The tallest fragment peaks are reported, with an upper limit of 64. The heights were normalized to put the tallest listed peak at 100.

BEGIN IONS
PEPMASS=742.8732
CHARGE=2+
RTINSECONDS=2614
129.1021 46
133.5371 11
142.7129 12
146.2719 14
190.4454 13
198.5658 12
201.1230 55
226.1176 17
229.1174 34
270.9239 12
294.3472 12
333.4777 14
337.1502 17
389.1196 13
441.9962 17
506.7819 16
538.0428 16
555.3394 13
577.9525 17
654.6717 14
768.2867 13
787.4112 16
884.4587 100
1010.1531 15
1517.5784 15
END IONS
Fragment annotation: 787.4112: y8 | 884.4587: y9 | 506.7819: y10++ | 229.1174: b2 | 129.1021: y1-H2O | 201.1230: a2
Best hit: DIEDKPGPTAWGAK, good, 90%
Chemical formula: C66H101N17O22
Monoisotopic mass: 1483.7307 Da
Bonds covered: 4 of 13

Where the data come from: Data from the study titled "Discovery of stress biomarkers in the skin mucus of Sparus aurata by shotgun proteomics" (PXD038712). The origin of the sample is Sparus aurata. Digestion protease: trypsin. Instrument | Q Exactive.